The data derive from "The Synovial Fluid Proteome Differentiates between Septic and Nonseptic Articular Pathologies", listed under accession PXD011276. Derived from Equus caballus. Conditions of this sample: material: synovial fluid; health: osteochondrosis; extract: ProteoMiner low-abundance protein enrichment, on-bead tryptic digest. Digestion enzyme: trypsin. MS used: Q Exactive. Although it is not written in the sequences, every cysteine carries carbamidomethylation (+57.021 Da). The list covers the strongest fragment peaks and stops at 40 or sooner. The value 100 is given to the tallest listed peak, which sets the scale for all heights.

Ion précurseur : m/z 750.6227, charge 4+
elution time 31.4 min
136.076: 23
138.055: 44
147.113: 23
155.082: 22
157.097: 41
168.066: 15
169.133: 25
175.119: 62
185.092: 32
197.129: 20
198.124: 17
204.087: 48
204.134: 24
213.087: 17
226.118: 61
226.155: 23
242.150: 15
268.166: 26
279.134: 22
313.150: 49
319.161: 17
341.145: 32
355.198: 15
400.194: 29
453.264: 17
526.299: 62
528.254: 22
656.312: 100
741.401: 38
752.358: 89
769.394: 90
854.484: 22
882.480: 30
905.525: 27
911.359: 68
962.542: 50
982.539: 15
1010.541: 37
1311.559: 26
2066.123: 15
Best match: RQDQQIIQPQSPVAVGQSKPGCYDN[+0.9840]GK [0.90]
Monoisotopic mass: 2998.4567 Da; Mass error: +1.7 ppm; Share of listed intensity explained: 65%; Cleavages seen: 11 of 26; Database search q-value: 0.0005; Species: Equus caballus; Neutral mass: 2998.462 Da; Residues the ladder does not order: R1-D3, P9-V15, G16-K19, P20-D24
Peak identities: 147.113 (y1); 204.134 (y2); 319.161 (y3); 911.359 (y8); 1311.559 (y12); 400.194 (b3); 528.254 (b4); 656.312 (b5); 769.394 (b6); 882.480 (b7); 1010.541 (b8); 741.401 (a6); 854.484 (a7); 982.539 (a8); 155.082 (int. PG); 157.097 (int. VG); 169.133 (int. PV-CO); 185.092 (int. SP); 197.129 (int. PV); 198.124 (int. QP-CO); 226.118 (int. QP); 226.155 (int. KP); 242.150 (int. QI); 268.166 (int. PVA); 313.150 (int. PQS); 355.198 (int. SPVA); 136.076 (imm(Y))